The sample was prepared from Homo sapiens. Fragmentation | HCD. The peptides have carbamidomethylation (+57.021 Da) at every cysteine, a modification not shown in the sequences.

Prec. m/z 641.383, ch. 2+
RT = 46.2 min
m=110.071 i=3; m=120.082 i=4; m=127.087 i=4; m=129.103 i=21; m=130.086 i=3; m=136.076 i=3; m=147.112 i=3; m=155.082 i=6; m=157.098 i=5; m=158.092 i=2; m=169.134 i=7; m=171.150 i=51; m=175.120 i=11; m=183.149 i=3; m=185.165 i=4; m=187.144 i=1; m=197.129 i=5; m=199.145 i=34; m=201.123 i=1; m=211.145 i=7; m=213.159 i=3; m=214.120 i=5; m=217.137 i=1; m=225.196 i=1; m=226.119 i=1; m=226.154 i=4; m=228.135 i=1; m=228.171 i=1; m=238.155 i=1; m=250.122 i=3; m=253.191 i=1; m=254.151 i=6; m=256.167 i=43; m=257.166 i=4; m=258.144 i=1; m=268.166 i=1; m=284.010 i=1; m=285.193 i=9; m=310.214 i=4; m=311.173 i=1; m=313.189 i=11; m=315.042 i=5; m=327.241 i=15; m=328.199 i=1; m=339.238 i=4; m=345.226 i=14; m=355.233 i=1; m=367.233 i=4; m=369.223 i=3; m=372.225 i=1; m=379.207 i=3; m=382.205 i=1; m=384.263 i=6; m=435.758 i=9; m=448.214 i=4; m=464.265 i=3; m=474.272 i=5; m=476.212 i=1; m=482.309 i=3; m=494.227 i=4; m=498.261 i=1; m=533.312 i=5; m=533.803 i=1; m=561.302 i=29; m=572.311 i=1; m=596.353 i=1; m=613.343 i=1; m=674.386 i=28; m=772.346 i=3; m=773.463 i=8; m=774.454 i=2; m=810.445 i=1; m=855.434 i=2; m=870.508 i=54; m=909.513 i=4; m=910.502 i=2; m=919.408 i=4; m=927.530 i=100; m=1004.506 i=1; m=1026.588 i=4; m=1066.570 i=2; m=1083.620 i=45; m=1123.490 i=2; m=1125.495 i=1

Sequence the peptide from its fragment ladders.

The precursor's neutral mass is 1280.751 Da, given m/z 641.383 and charge 2+.

Start at 19.018 (water plus a proton) and follow the y series from the C-terminus:
y1 175.120: +156.102 = R
y3 345.226: +170.106 = a gap that could be A + V, or G + L/I
y4 474.272: +129.046 = E
y5 561.302: +87.030 = S
y6 674.386: +113.084 = L/I
y7 773.463: +99.077 = V
y8 870.508: +97.045 = P
y9 927.530: +57.022 = G
y? 1083.620: +156.090 = a gap that could be R, or G + V
Spacing between the final y ion and MH+: 198.14 = maybe V + V

b series | from N-terminus | start H+ (1.007):
b2 199.145: +198.138 = maybe V + V
b3 256.167: +57.022 = G
b4 355.233: +99.066 = V

Reading, N- to C-terminus: (198.138 Da)GVGPVLSE(170.106 Da)R (unresolved stretches are given as masses). L = Leu or Ile.

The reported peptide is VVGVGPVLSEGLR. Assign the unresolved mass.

The gap of 198.138 is VV, calculated 198.137.
The gap of 170.106 is GL, calculated 170.106.
Its calculated mass is 1280.745 Da, and the precursor gives 1280.751.

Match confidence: high
Ions assigned: {"y1": 175.120, "y3": 345.226, "y4": 474.272, "y5": 561.302, "y6": 674.386, "y7": 773.463, "y8": 870.508, "y8 2+": 435.758, "y9": 927.530, "y9 2+": 464.265, "y11": 1083.620, "b2": 199.145, "b3": 256.167, "b4": 355.233, "y1-NH3": 158.092, "y3-NH3": 328.199, "y9-H2O": 909.513, "y9-NH3": 910.502, "y11-H2O 2+": 533.312, "y11-NH3 2+": 533.803, "b3-H2O": 238.155, "a2": 171.150, "a3": 228.171, "a4": 327.241, "internal GP-CO": 127.087, "internal VG-CO": 129.103, "internal GP": 155.082, "internal VG": 157.098, "internal PV-CO": 169.134, "internal VL-CO": 185.165, "internal PV": 197.129, "internal LS": 201.123, "internal VL": 213.159, "internal GVG": 214.120, "internal VGP": 254.151, "internal PVL": 310.214, "internal GVGP": 311.173, "internal VGVG": 313.189, "internal GPVL": 367.233}